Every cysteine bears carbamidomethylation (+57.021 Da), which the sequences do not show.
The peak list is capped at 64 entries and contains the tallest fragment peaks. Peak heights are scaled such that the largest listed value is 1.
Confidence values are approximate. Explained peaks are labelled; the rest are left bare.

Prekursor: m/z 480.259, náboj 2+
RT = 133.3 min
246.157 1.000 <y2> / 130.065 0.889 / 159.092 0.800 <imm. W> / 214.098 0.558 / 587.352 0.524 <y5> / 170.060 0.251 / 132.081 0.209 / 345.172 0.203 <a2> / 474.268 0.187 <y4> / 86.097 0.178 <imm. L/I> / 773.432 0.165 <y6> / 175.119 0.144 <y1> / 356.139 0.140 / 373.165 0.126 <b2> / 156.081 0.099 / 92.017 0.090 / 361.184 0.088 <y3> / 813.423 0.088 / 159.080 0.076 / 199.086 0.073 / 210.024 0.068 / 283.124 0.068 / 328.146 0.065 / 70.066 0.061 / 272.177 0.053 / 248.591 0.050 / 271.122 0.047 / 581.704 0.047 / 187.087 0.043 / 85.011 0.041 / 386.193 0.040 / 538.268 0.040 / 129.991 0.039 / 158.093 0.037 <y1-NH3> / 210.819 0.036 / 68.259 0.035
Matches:
* WWLLDAR (near certain, 99%)
Modifications: none | Chemical formula: C47H66N12O10 | Theoretical neutral mass: 958.5025 Da | Backbone bonds with an ion: 6 of 6 | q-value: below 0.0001 | Taxon: Leishmania tarentolae

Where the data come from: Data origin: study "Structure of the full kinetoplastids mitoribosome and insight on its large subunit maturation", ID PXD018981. Organisms in this study: Leishmania tarentolae and Trypanosoma cruzi cruzi. Proteolysis was carried out with trypsin. The peptides were measured on Q Exactive.